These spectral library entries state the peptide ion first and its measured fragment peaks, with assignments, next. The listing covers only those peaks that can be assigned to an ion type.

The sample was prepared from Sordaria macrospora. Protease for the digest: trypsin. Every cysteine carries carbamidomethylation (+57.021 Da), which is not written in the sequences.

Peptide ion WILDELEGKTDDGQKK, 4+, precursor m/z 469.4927
-----
	129.10[83%] [y(1)-H2O]
	130.09[18%] [y(1)-NH3]
	147.11[24%] [y(1)]
	159.09[64%] [imm(W)]
	186.12[18%] [GK internal]
	201.12[20%] [LD-CO internal]
	229.12[23%] [LD internal]
	230.65[16%] [y(4) 2+]
	245.08[23%] [DE internal]
	272.18[88%] [a(2)]
	275.21[15%] [y(2)]
	300.17[16%] [b(2)]
	358.16[19%] [LDE internal]
	460.29[21%] [y(4)]
	488.76[37%] [y(9) 2+]
	553.28[42%] [y(10) 2+]
	575.31[24%] [y(5)]
	674.34[19%] [y(12) 2+]
	791.39[57%] [y(7)]
	976.50[26%] [y(9)]
	1087.53[87%] [y(10)-H2O]
	1105.55[14%] [y(10)]
	1218.63[45%] [y(11)]
	1329.67[29%] [y(12)-H2O]
	1444.68[17%] [y(13)-H2O]
	1462.70[100%] [y(13)]
-----
Match probability: 0.99

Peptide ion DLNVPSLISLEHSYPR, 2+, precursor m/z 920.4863
-----
	175.12[2%] [y(1)]
	185.09[2%] [PS internal]
	186.12[8%] [NV-CO internal]
	201.12[14%] [a(2)]
	214.12[2%] [NV internal]
	228.13[2%] [LN internal]
	229.12[21%] [b(2)]
	272.17[5%] [y(2)]
	280.17[3%] [PSL-H2O internal]
	298.17[5%] [PSL internal]
	315.17[3%] [a(3)]
	325.15[3%] [b(3)-H2O]
	343.16[53%] [b(3)]
	414.23[7%] [a(4)]
	435.24[2%] [y(3)]
	442.23[8%] [b(4)]
	522.27[5%] [y(4)]
	659.33[9%] [y(5)]
	699.87[4%] [y(12) 2+]
	788.36[5%] [y(6)]
	901.45[5%] [y(7)]
	988.48[19%] [y(8)]
	1101.57[11%] [y(9)]
	1214.64[2%] [y(10)]
	1301.69[2%] [y(11)]
	1381.72[8%] [y(12)-NH3]
	1398.74[73%] [y(12)]
	1399.74[100%] [y(12) isotope]
-----
Match probability: 0.99

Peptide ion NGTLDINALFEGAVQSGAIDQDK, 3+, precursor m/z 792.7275
-----
	228.13[6%] [IN internal]
	255.11[6%] [b(3)-H2O]
	273.12[4%] [b(3)]
	277.12[8%] [FE internal]
	334.14[10%] [FEG internal]
	373.17[5%] [y(3)-NH3]
	390.20[6%] [y(3)]
	505.22[19%] [y(4)]
	557.29[5%] [y(11)-H2O 2+]
	618.31[12%] [y(5)]
	689.35[7%] [y(6)]
	728.35[6%] [b(7)]
	746.37[29%] [y(7)]
	781.38[5%] [b(8)-H2O]
	782.37[9%] [b(8)-NH3]
	799.40[14%] [b(8)]
	833.40[48%] [y(8)]
	894.47[6%] [b(9)-H2O]
	895.46[7%] [b(9)-NH3]
	912.47[8%] [b(9)]
	943.44[5%] [y(9)-H2O]
	944.43[36%] [y(9)-NH3]
	961.46[17%] [y(9)]
	1060.53[12%] [y(10)]
	1113.57[100%] [y(11)-H2O]
	1188.58[17%] [b(11)]
	1317.63[5%] [y(13)]
-----
Match probability: 0.99

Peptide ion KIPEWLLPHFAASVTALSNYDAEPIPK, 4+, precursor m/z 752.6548
-----
	226.16[8%] [y(2)-H2O]
	227.10[10%] [PE internal]
	242.19[10%] [b(2)]
	244.17[69%] [y(2)]
	413.18[11%] [PEW internal]
	454.30[34%] [y(4)]
	526.26[16%] [IPEW internal]
	639.35[16%] [PEWLL internal]
	654.38[30%] [y(6)]
	769.41[58%] [y(7)]
	880.53[9%] [b(7)]
	932.47[38%] [y(8)]
	1029.49[10%] [y(9)-NH3]
	1046.52[29%] [y(9)]
	1116.52[23%] [y(10)-NH3]
	1133.55[43%] [y(10)]
	1332.74[9%] [b(11)]
	1431.74[37%] [y(26)-NH3 2+]
	1472.81[28%] [b(13)-H2O]
	1490.82[37%] [b(13)]
	1571.87[21%] [b(14)-H2O]
	1589.89[14%] [b(14)]
	1672.92[100%] [b(15)-H2O]
	1690.93[29%] [b(15)]
	1743.96[31%] [b(16)-H2O]
	1761.97[41%] [b(16)]
	1875.04[9%] [b(17)]
	1962.07[7%] [b(18)]
-----
Match probability: 0.99

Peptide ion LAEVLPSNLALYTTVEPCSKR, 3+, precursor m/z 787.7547
-----
	175.12[10%] [y(1)]
	183.11[5%] [TV-H2O internal]
	185.13[45%] [b(2)]
	185.16[6%] [VL-CO internal]
	201.09[13%] [AE internal]
	201.12[11%] [TV internal]
	213.16[6%] [VL internal]
	229.12[13%] [EV internal]
	281.12[5%] [PSN-H2O internal]
	299.14[15%] [PSN internal]
	300.16[24%] [AEV internal]
	314.17[57%] [b(3)]
	385.24[16%] [a(4)]
	412.22[17%] [LPSN internal]
	413.24[37%] [b(4)]
	483.26[22%] [PSNLA internal]
	526.32[6%] [b(5)]
	596.34[19%] [PSNLAL internal]
	647.33[49%] [y(5)]
	776.37[28%] [y(6)]
	875.44[23%] [y(7)]
	909.96[5%] [y(16)-NH3 2+]
	975.00[6%] [y(17) 2+]
	976.49[31%] [y(8)]
	1077.53[64%] [y(9)]
	1240.60[77%] [y(10)]
	1353.67[30%] [y(11)]
	1424.72[21%] [y(12)]
	1425.72[30%] [y(12) isotope]
	1835.93[100%] [y(16)]
-----
Match probability: 0.99